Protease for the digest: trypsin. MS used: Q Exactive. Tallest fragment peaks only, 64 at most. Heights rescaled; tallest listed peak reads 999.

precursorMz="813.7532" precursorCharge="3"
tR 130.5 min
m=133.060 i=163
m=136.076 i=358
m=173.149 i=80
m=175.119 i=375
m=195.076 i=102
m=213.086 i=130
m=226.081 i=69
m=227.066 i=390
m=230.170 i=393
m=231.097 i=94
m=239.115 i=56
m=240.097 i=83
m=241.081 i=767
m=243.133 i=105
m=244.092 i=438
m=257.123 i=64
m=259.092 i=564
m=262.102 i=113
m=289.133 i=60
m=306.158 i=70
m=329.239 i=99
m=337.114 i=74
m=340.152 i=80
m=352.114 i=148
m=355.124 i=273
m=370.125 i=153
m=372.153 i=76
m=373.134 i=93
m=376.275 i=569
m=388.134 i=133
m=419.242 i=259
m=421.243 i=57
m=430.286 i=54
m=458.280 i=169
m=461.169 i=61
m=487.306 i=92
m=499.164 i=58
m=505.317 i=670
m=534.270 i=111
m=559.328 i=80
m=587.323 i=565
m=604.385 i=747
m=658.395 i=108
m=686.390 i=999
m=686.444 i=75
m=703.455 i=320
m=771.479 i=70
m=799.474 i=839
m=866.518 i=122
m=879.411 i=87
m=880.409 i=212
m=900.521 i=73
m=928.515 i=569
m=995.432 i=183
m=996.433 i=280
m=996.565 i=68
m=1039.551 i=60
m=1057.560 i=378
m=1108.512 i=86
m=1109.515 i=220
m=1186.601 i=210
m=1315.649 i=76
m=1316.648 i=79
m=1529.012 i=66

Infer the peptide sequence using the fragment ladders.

Taking the precursor at m/z 813.7532 with its charge of 3+, we get a neutral mass of 2438.238 Da.

y series, read from the C-terminus, beginning at water plus a proton (19.018):
y1 376.275: +357.257 = K(+229.16)
y2 505.317: +129.042 = E
y3 604.385: +99.068 = V
y4 703.455: +99.070 = V
y5 866.518: +163.063 = Y
Last y ion to MH+: 1572.73 = an unresolved gap

b series, read from the N-terminus, starting from a proton (1.007):
b1 329.239: +328.232 = V with the terminal +229.16
b2 458.280: +129.041 = E
b3 587.323: +129.043 = E
b4 686.390: +99.067 = V
b5 799.474: +113.084 = L/I
b6 928.515: +129.041 = E
b7 1057.560: +129.045 = E
b8 1186.601: +129.041 = E
b9 1315.649: +129.048 = E

Across the two ladders, b 1315.649 to the complement of y 866.518: 258.09 = perhaps E + E

Together the steps give [TMT6plex]-VEEVLEEEE[258.09 Da]YVVEK[TMT6plex], with each open stretch written as its mass. Read L as L or I.

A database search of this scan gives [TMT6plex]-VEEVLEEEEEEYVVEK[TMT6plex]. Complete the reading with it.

Gap 258.09 -> EE (258.085)
The peptide's calculated mass is 2438.236 Da.

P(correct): 0.99
Annotation: 136.076 -> imm(Y), 230.170 -> intact tag, 231.097 -> internal-EE-CO, 241.081 -> internal-EE-H2O, 243.133 -> internal-LE, 259.092 -> internal-EE, 329.239 -> b1, 370.125 -> internal-EEE-H2O, 376.275 -> y1, 388.134 -> internal-EEE, 430.286 -> a2, 458.280 -> b2, 487.306 -> y2-H2O, 505.317 -> y2, 559.328 -> a3, 587.323 -> b3, 604.385 -> y3, 658.395 -> a4, 686.390 -> b4, 703.455 -> y4, 771.479 -> a5, 799.474 -> b5, 866.518 -> y5, 900.521 -> a6, 928.515 -> b6, 1039.551 -> b7-H2O, 1057.560 -> b7, 1186.601 -> b8, 1315.649 -> b9, 1316.648 -> b9 isotope